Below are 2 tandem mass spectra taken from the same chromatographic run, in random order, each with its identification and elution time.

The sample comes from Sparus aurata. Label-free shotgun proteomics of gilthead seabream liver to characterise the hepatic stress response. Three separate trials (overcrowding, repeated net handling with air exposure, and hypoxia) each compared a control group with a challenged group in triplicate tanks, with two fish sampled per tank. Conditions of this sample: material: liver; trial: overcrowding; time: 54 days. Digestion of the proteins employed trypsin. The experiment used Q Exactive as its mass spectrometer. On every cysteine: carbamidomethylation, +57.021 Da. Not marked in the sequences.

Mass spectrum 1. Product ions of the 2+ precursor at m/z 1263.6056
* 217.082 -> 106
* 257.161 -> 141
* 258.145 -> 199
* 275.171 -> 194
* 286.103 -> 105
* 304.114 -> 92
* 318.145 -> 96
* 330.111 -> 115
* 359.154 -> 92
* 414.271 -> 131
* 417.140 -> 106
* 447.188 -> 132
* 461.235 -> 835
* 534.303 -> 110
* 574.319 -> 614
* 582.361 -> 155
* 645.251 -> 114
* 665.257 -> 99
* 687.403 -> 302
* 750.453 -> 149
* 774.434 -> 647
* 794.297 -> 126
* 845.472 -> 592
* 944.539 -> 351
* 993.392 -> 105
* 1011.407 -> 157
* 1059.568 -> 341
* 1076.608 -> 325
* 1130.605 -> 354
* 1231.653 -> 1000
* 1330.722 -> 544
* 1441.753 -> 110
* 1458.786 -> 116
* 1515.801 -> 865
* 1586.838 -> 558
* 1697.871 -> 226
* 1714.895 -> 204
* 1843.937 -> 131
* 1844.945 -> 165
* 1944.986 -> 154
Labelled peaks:
  275.171 y2 +QK
  461.235 y4 +GE
  574.319 y5 +L
  687.403 y6 +L
  774.434 y7 +S
  845.472 y8 +A
  944.539 y9 +V
  1059.568 y10 +D
  1130.605 y11 +A
  1231.653 y12 +T
  1330.722 y13 +V
  1458.786 y14 +Q
  1515.801 y15 +G
  1586.838 y16 +A
  1714.895 y17 +Q
  1843.937 y18 +E
  1944.986 y19 +T
  1011.407 b9
  257.161 y2-H2O
  258.145 y2-NH3
  1441.753 y14-NH3
  1697.871 y17-NH3
  330.111 b3-H2O
  417.140 b4-H2O
  665.257 b6-H2O
  794.297 b7-H2O
  993.392 b9-H2O
  217.082 internal SE
  286.103 internal SES-H2O
  304.114 internal SES
  359.154 internal TEQ
  1844.945 y18 isotope
Hits:
  MSESFTEQAGQVTADVASLLGEQK (confidence 0.99)
Eluted at 145.2 min

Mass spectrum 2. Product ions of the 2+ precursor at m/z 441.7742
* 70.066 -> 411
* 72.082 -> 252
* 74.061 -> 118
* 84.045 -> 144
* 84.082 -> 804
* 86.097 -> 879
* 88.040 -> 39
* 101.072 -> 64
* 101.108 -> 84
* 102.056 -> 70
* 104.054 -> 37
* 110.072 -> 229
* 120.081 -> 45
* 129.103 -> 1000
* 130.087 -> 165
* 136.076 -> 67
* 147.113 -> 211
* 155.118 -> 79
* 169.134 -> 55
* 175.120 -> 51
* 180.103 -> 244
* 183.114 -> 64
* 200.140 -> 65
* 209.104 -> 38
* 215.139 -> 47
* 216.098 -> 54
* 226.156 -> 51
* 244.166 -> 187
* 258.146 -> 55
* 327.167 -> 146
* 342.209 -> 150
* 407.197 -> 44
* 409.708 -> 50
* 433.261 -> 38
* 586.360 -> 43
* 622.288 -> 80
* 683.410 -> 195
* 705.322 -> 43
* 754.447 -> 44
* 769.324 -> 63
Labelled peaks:
  147.113 y1 +K
  244.166 y2 +P
  586.360 y5 +TQL
  683.410 y6 +P
  342.209 y6^2
  754.447 y7 +A
  200.140 b2 +KA
  129.103 y1-H2O
  130.087 y1-NH3
  226.156 y2-H2O
  183.114 b2-NH3
  101.108 a1
  433.261 precursor-NH3^2
  327.167 internal PTQ
  70.066 immonium P
  74.061 immonium T
  84.045 immonium Q-NH3
  84.082 immonium K-NH3
  86.097 immonium L/I
  101.072 immonium Q
Hits:
  KAPTQLPK (confidence 0.99)
Eluted at 19.3 min